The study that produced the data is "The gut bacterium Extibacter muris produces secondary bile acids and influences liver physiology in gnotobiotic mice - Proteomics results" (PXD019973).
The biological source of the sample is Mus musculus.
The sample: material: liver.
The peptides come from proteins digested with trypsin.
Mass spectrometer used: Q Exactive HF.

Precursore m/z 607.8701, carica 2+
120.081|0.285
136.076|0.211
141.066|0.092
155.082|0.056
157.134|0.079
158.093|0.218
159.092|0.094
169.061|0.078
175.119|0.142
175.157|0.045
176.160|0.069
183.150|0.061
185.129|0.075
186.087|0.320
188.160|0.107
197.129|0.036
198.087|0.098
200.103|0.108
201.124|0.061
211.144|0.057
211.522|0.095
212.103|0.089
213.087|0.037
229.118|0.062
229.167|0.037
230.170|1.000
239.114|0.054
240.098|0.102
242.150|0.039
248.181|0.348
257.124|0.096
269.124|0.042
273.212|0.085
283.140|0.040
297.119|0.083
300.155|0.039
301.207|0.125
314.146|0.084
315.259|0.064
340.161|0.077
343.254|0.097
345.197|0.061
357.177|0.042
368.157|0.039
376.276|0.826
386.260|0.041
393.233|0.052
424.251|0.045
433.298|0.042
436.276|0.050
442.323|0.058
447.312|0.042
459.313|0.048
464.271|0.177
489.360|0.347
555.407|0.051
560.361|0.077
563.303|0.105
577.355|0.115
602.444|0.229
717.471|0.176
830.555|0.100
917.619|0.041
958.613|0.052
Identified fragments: 158.093 is a2, 169.061 is b2-NH3, 186.087 is b2, 200.103 is int. AAG, 230.170 is intact tag, 239.114 is b3-H2O, 240.098 is b3-NH3, 242.150 is int. GAL, 257.124 is b3, 297.119 is b4-NH3, 300.155 is int. ALD, 314.146 is b4, 357.177 is int. GALD, 368.157 is b5-NH3, 376.276 is y1, 489.360 is y2, 602.444 is y3, 717.471 is y4, 830.555 is y5, 958.613 is y7
Likeliest peptide: NAAGALDLLK[TMT6plex] (prob. 99%)
Mods: a TMT 6/10/11-plex tag on K10; Bonds covered: 8 of 9; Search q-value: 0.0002; Protein match: Transcription elongation factor A protein 1 (Tcea1, P10711); Protein's organism: Mus musculus; Neutral mass: 1213.726 Da